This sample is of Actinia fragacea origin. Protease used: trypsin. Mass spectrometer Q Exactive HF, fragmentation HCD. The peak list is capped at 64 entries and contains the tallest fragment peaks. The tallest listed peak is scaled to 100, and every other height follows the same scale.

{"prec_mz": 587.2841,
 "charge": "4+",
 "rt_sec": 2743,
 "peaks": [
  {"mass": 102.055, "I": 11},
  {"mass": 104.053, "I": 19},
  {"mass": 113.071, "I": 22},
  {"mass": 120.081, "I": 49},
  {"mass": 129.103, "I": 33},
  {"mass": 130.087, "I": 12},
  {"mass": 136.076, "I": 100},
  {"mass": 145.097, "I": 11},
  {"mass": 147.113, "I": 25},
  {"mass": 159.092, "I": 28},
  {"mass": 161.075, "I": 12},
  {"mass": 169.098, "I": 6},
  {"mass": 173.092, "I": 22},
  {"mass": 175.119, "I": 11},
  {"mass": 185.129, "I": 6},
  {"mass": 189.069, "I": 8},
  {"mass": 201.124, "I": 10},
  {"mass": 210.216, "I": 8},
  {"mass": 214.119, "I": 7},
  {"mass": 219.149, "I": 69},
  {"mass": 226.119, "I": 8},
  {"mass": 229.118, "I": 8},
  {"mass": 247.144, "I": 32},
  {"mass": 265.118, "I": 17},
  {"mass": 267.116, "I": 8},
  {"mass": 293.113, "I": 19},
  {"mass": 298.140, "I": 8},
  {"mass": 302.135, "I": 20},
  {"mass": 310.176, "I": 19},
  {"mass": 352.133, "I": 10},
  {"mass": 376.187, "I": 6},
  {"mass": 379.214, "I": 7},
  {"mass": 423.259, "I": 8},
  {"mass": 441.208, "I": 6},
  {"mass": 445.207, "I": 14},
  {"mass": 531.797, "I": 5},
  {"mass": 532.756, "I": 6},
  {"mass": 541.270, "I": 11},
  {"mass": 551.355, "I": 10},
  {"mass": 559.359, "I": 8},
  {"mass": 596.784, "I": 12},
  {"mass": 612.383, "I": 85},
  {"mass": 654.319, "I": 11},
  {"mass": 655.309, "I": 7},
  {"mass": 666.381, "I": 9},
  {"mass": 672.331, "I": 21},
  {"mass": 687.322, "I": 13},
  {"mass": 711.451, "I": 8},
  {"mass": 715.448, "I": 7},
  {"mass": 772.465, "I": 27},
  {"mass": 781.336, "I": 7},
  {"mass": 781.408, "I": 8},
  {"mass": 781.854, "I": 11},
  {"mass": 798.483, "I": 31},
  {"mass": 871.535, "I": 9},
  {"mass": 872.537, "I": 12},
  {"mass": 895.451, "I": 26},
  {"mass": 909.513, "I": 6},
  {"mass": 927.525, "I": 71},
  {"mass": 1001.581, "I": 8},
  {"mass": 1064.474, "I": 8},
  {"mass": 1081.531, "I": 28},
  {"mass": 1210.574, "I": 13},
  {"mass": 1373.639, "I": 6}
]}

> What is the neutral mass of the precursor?
It is 2345.107 Da, since (m/z − 1.00728) × 4 gives that value.

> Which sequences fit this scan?
VNKDNTLGMYEWNDDKLYK [99%]

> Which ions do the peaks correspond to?
| m/z | ion |
|---|---|
| 102.055 | imm E |
| 104.053 | imm M |
| 129.103 | y1-H2O |
| 130.087 | y1-NH3 |
| 136.076 | imm Y |
| 147.113 | y1 |
| 159.092 | imm W |
| 214.119 | b2 |
| 310.176 | y2 |
| 352.133 | int(GMY) |
| 423.259 | y3 |
| 532.756 | y8-NH3^2+ |
| 541.270 | y8^2+ |
| 551.355 | y4 |
| 596.784 | y9-H2O^2+ |
| 654.319 | b6-H2O |
| 655.309 | b6-NH3 |
| 666.381 | y5 |
| 672.331 | b6 |
| 687.322 | y10^2+ |
| 781.408 | y6 |
| 895.451 | y7 |
| 1081.531 | y8 |
| 1210.574 | y9 |
| 1373.639 | y10 |

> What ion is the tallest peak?
The peak at m/z 136.076 comes from imm Y, that is, the immonium ion of tyrosine.

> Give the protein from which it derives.
Acidic mammalian chitinase-like (LOC116288316, A0A6P8HE76, Actinia tenebrosa), residues 59 to 77.